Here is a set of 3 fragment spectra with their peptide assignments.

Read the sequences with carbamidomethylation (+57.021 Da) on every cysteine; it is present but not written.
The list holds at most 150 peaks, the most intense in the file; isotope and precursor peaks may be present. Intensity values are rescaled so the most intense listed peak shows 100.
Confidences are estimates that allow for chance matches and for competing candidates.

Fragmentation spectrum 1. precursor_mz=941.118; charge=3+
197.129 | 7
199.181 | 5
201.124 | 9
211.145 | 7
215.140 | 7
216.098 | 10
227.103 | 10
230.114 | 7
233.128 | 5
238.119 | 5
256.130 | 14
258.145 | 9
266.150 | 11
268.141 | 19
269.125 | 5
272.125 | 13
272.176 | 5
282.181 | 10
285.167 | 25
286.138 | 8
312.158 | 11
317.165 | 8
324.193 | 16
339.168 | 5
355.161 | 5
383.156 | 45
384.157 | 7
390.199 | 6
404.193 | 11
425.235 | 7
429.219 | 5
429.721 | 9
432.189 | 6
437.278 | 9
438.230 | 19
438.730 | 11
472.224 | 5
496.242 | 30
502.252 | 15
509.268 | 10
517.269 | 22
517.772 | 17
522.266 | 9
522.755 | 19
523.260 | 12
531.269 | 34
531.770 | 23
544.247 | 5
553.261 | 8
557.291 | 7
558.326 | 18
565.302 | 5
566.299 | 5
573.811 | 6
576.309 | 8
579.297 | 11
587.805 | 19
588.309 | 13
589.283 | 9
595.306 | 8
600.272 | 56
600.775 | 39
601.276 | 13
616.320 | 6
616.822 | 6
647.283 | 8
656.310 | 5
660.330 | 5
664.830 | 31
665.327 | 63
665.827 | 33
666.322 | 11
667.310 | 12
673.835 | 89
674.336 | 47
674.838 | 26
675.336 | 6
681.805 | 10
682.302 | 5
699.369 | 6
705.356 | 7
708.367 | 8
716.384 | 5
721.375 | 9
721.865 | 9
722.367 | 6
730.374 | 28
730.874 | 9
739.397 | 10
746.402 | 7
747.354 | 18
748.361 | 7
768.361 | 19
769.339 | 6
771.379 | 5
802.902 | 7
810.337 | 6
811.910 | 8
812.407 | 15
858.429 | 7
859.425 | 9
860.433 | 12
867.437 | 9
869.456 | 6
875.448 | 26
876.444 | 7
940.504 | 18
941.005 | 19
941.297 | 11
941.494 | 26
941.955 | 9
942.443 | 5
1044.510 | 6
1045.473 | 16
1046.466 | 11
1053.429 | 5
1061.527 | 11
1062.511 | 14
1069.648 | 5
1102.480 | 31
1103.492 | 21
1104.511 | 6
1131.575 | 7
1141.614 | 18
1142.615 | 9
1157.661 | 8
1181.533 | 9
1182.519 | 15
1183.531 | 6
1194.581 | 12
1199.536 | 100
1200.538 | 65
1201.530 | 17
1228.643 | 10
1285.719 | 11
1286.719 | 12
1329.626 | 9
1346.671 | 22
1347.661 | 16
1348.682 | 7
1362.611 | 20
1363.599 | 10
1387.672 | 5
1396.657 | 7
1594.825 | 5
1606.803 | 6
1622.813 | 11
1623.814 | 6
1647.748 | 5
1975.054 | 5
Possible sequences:
#1 QRPGHGLEWIGDIYPGGGYTNYNEK	99%
Formula: C127H181N35O39
Assignments:
m/z 216.098: int(TN)
m/z 258.145: y2-H2O
m/z 268.141: b2-NH3
m/z 269.125: int(PGGG)
m/z 285.167: b2
m/z 286.138: int(IGD)
m/z 317.165: b6^2
m/z 390.199: y3
m/z 429.219: b8-H2O^2
m/z 429.721: b8-NH3^2
m/z 432.189: int(PGGGY)
m/z 438.230: b8^2
m/z 438.730: b8^2 isotope
m/z 472.224: int(WIGD)
m/z 522.266: b9-H2O^2
m/z 522.755: b9-NH3^2
m/z 523.260: b9-NH3^2 isotope
m/z 531.269: b9^2
m/z 531.770: b9^2 isotope
m/z 553.261: y4
m/z 576.309: b5
m/z 579.297: b10-NH3^2
m/z 587.805: b10^2
m/z 588.309: b10^2 isotope
m/z 600.272: y11^2
m/z 600.775: y11^2 isotope
m/z 601.276: y11^2 2nd isotope
m/z 616.320: b11^2
m/z 616.822: b11^2 isotope
m/z 664.830: b12-H2O^2
m/z 665.327: b12-NH3^2
m/z 665.827: b12-NH3^2 isotope
m/z 667.310: y5
m/z 673.835: b12^2
m/z 674.336: b12^2 isotope
m/z 674.838: b12^2 2nd isotope
m/z 675.336: b12^2 3rd isotope
m/z 681.805: y12^2
m/z 682.302: y12^2 isotope
m/z 721.375: b13-H2O^2
m/z 721.865: b13-NH3^2
m/z 722.367: b13-NH3^2 isotope
m/z 730.374: b13^2
m/z 730.874: b13^2 isotope
m/z 746.402: b7
m/z 768.361: y6
m/z 802.902: b14-H2O^2
m/z 811.910: b14^2
m/z 858.429: b8-NH3
m/z 860.433: b15^2
m/z 875.448: b8
m/z 876.444: b8 isotope
m/z 1044.510: b9-NH3
m/z 1045.473: y9
m/z 1061.527: b9
m/z 1102.480: y10
m/z 1103.492: y10 isotope
m/z 1181.533: y11-H2O
m/z 1182.519: y11-NH3
m/z 1183.531: y11-NH3 isotope
m/z 1199.536: y11
m/z 1200.538: y11 isotope
m/z 1329.626: b12-NH3
m/z 1346.671: b12
m/z 1362.611: y12
m/z 1594.825: a14
m/z 1622.813: b14
m/z 1623.814: b14 isotope
m/z 1647.748: y15

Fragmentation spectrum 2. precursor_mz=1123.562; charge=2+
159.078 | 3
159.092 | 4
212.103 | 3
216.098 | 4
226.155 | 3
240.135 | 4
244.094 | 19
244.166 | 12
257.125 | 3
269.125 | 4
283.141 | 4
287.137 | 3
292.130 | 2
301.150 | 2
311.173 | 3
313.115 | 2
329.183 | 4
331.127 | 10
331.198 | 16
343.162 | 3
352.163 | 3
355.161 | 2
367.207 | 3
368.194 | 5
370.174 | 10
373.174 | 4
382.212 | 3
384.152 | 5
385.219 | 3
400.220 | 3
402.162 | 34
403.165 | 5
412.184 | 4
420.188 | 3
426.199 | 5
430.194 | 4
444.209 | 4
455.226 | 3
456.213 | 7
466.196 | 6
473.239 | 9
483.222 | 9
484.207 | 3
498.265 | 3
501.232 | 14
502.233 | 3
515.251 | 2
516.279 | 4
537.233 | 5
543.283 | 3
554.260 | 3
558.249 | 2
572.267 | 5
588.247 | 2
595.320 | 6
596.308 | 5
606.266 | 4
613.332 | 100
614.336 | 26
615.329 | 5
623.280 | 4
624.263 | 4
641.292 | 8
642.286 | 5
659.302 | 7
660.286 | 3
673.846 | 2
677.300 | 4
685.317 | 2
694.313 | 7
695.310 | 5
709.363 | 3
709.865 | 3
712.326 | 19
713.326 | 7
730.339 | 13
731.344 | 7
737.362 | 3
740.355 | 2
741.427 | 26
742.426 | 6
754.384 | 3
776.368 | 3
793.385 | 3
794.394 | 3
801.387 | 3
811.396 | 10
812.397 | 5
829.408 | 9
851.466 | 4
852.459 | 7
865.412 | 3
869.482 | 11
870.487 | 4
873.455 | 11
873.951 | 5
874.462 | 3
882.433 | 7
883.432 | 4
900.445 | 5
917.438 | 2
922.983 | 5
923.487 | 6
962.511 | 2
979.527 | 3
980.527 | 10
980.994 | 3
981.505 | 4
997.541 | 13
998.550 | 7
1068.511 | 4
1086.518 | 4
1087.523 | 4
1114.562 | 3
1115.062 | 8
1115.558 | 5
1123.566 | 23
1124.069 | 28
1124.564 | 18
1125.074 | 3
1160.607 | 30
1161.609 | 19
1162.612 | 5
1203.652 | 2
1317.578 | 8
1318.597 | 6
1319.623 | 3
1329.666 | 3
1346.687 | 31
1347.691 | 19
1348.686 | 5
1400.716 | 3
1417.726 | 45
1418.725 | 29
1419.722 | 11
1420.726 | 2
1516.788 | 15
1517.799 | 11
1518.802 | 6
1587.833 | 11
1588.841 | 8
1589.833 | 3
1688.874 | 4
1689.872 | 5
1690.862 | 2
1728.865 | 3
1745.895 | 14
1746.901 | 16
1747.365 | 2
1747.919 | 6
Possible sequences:
#1 ASQDVGTAVAWYQQKPGQSPK	99%
Formula: C99H152N28O32
Assignments:
m/z 159.078: b2
m/z 159.092: W immonium
m/z 216.098: int(SQ)
m/z 226.155: y2-H2O
m/z 244.094: int(QD)
m/z 244.166: y2
m/z 257.125: int(QQ)
m/z 269.125: b3-H2O
m/z 283.141: int(PGQ)
m/z 287.137: b3
m/z 292.130: int(YQ)
m/z 313.115: int(SQD-H2O)
m/z 329.183: int(VGTA)
m/z 331.127: int(SQD)
m/z 331.198: y3
m/z 343.162: int(QDV)
m/z 370.174: int(PGQS)
m/z 373.174: int(DVGT)
m/z 384.152: b4-H2O
m/z 385.219: int(QQK)
m/z 402.162: b4
m/z 403.165: b4 isotope
m/z 420.188: int(YQQ)
m/z 430.194: int(SQDV)
m/z 473.239: a5
m/z 483.222: b5-H2O
m/z 484.207: b5-NH3
m/z 498.265: y5-H2O
m/z 501.232: b5
m/z 502.233: b5 isotope
m/z 516.279: y5
m/z 558.249: b6
m/z 595.320: y6-H2O
m/z 596.308: y6-NH3
m/z 606.266: int(WYQQ)
m/z 613.332: y6
m/z 614.336: y6 isotope
m/z 641.292: b7-H2O
m/z 659.302: b7
m/z 673.846: y11^2
m/z 709.363: y12^2
m/z 709.865: y12^2 isotope
m/z 712.326: b8-H2O
m/z 713.326: b8-H2O isotope
m/z 730.339: b8
m/z 731.344: b8 isotope
m/z 741.427: y7
m/z 742.426: y7 isotope
m/z 811.396: b9-H2O
m/z 812.397: b9-H2O isotope
m/z 829.408: b9
m/z 851.466: y8-H2O
m/z 852.459: y8-NH3
m/z 869.482: y8
m/z 870.487: y8 isotope
m/z 873.455: y16^2
m/z 873.951: y16^2 isotope
m/z 882.433: b10-H2O
m/z 883.432: b10-H2O isotope
m/z 900.445: b10
m/z 922.983: y17^2
m/z 923.487: y17^2 isotope
m/z 979.527: y9-H2O
m/z 980.527: y9-NH3
m/z 997.541: y9
m/z 998.550: y9 isotope
m/z 1068.511: b11-H2O
m/z 1086.518: b11
m/z 1087.523: b11 isotope
m/z 1114.562: parent-H2O^2
m/z 1115.062: parent-NH3^2
m/z 1115.558: parent-NH3^2 isotope
m/z 1123.566: parent^2
m/z 1124.069: parent^2 isotope
m/z 1124.564: parent^2 2nd isotope
m/z 1125.074: parent^2 3rd isotope
m/z 1160.607: y10
m/z 1161.609: y10 isotope
m/z 1162.612: y10 2nd isotope
m/z 1329.666: y11-NH3
m/z 1346.687: y11
m/z 1347.691: y11 isotope
m/z 1348.686: y11 2nd isotope
m/z 1400.716: y12-NH3
m/z 1417.726: y12
m/z 1418.725: y12 isotope
m/z 1419.722: y12 2nd isotope
m/z 1420.726: y12 3rd isotope
m/z 1516.788: y13
m/z 1517.799: y13 isotope
m/z 1518.802: y13 2nd isotope
m/z 1587.833: y14
m/z 1588.841: y14 isotope
m/z 1589.833: y14 2nd isotope
m/z 1688.874: y15
m/z 1689.872: y15 isotope
m/z 1690.862: y15 2nd isotope
m/z 1728.865: y16-NH3
m/z 1745.895: y16
m/z 1746.901: y16 isotope
m/z 1747.919: y16 2nd isotope

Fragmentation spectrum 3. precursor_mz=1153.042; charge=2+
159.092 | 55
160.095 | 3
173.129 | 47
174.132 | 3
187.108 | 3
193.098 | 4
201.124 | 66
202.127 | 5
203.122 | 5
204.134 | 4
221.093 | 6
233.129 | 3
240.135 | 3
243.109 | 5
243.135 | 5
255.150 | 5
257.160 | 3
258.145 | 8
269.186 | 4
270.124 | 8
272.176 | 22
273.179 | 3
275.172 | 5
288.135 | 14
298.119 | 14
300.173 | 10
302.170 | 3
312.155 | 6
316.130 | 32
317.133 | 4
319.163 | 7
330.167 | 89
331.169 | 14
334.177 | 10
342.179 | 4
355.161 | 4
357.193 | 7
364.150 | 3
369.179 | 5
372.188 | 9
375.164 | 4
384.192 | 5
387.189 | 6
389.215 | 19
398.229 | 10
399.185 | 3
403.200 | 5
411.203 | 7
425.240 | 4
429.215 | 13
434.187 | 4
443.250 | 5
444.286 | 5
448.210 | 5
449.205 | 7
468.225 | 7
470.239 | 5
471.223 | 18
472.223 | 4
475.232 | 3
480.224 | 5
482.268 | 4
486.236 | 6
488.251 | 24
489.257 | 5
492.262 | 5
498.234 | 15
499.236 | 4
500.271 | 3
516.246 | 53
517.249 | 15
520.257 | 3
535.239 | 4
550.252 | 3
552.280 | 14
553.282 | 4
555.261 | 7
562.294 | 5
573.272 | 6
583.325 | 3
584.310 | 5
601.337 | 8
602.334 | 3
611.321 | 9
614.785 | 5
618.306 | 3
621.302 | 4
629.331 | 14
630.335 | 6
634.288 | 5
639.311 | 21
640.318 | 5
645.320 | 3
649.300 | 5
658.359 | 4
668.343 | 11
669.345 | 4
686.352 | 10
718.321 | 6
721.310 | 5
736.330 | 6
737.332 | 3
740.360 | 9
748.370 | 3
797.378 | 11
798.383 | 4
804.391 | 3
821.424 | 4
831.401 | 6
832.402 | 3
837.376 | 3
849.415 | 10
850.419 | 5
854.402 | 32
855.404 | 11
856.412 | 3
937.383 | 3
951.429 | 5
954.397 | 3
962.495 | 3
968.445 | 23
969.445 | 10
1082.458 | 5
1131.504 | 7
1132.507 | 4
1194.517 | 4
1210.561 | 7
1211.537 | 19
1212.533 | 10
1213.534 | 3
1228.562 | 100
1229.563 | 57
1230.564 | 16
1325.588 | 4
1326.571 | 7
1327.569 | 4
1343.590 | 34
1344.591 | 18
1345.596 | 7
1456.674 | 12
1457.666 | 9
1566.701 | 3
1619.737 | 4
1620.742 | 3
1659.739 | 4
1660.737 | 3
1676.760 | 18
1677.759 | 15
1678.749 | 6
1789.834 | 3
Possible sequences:
#1 SLEWIGYIDPYNGGTSYNQK	99%
Formula: C105H149N25O34
Assignments:
m/z 159.092: W immonium
m/z 160.095: W immonium isotope
m/z 173.129: a2
m/z 174.132: a2 isotope
m/z 193.098: int(GY-CO)
m/z 201.124: b2
m/z 202.127: b2 isotope
m/z 221.093: int(GY)
m/z 243.109: int(NQ)
m/z 243.135: int(LE)
m/z 257.160: y2-H2O
m/z 258.145: y2-NH3
m/z 272.176: int(WI-CO)
m/z 273.179: int(WI-CO) isotope
m/z 275.172: y2
m/z 288.135: int(EW-CO)
m/z 298.119: int(EW-H2O)
m/z 300.173: int(WI)
m/z 302.170: a3
m/z 312.155: b3-H2O
m/z 316.130: int(EW)
m/z 317.133: int(EW) isotope
m/z 330.167: b3
m/z 331.169: b3 isotope
m/z 334.177: int(IGY)
m/z 357.193: int(WIG)
m/z 372.188: y3-NH3
m/z 375.164: int(PYN)
m/z 389.215: y3
m/z 411.203: int(LEW-H2O)
m/z 429.215: int(LEW)
m/z 449.205: int(GYID)
m/z 486.236: int(EWIG)
m/z 488.251: a4
m/z 489.257: a4 isotope
m/z 498.234: b4-H2O
m/z 499.236: b4-H2O isotope
m/z 516.246: b4
m/z 517.249: b4 isotope
m/z 520.257: int(WIGY)
m/z 552.280: y4
m/z 553.282: y4 isotope
m/z 601.337: a5
m/z 611.321: b5-H2O
m/z 614.785: y11^2
m/z 621.302: y5-H2O
m/z 629.331: b5
m/z 630.335: b5 isotope
m/z 639.311: y5
m/z 640.318: y5 isotope
m/z 658.359: a6
m/z 668.343: b6-H2O
m/z 669.345: b6-H2O isotope
m/z 686.352: b6
m/z 740.360: y6
m/z 797.378: y7
m/z 798.383: y7 isotope
m/z 821.424: a7
m/z 831.401: b7-H2O
m/z 832.402: b7-H2O isotope
m/z 837.376: y8-NH3
m/z 849.415: b7
m/z 850.419: b7 isotope
m/z 854.402: y8
m/z 855.404: y8 isotope
m/z 856.412: y8 2nd isotope
m/z 962.495: b8
m/z 968.445: y9
m/z 969.445: y9 isotope
m/z 1131.504: y10
m/z 1132.507: y10 isotope
m/z 1210.561: y11-H2O
m/z 1211.537: y11-NH3
m/z 1212.533: y11-NH3 isotope
m/z 1213.534: y11-NH3 2nd isotope
m/z 1228.562: y11
m/z 1229.563: y11 isotope
m/z 1230.564: y11 2nd isotope
m/z 1325.588: y12-H2O
m/z 1326.571: y12-NH3
m/z 1327.569: y12-NH3 isotope
m/z 1343.590: y12
m/z 1344.591: y12 isotope
m/z 1345.596: y12 2nd isotope
m/z 1456.674: y13
m/z 1457.666: y13 isotope
m/z 1619.737: y14
m/z 1620.742: y14 isotope
m/z 1659.739: y15-NH3
m/z 1660.737: y15-NH3 isotope
m/z 1676.760: y15
m/z 1677.759: y15 isotope
m/z 1678.749: y15 2nd isotope
m/z 1789.834: y16

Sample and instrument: The digesting enzyme was trypsin. MS2 spectra: HCD, acquired on Q Exactive HF.